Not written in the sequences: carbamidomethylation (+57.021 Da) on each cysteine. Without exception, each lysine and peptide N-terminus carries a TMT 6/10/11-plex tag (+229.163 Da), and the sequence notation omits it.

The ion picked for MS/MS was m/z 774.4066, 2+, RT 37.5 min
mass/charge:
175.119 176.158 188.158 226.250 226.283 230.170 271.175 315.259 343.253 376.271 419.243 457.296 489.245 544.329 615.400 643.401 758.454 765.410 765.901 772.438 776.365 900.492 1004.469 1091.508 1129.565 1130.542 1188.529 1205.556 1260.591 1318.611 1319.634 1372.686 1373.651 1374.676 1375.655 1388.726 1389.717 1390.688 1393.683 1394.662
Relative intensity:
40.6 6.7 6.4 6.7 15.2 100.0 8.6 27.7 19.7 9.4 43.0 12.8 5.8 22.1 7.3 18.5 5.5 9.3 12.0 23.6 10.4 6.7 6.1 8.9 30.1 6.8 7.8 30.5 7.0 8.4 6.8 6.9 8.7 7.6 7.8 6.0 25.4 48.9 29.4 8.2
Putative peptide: INSVEQNDMLR
Reliability: 0.99
PTMs: only the fixed ones; Elemental formula: C61[13C]4H111N18[15N]O22S; Theoretical neutral mass: 1546.7976 Da; Error: +0.7 ppm; From protein: Sodium/hydrogen exchanger 7 (SLC9A7, Q96T83); Species: Homo sapiens; Measured neutral mass: 1546.799 Da; Order not shown by the fragments: N7-D8
What each peak is:
175.119	y1
419.243	y3
776.365	y6
1004.469	y8
1091.508	y9
1205.556	y10
343.253	b1
457.296	b2
544.329	b3
643.401	b4
772.438	b5
900.492	b6
1129.565	b8
1260.591	b9
271.175	y2-NH3
1188.529	y10-NH3
315.259	a1
615.400	a4
765.901	p-NH3^2
230.170	tag ion

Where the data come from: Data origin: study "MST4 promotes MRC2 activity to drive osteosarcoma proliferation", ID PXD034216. The material is from Homo sapiens. Experimental condition: strain: SaOS-2; material: osteosarcoma cells; tmt mix: MST4 overexpression and empty vector control, three replicates each. Cleaved with trypsin. Mass spectrometer: Orbitrap Fusion. Fragmentation method: HCD.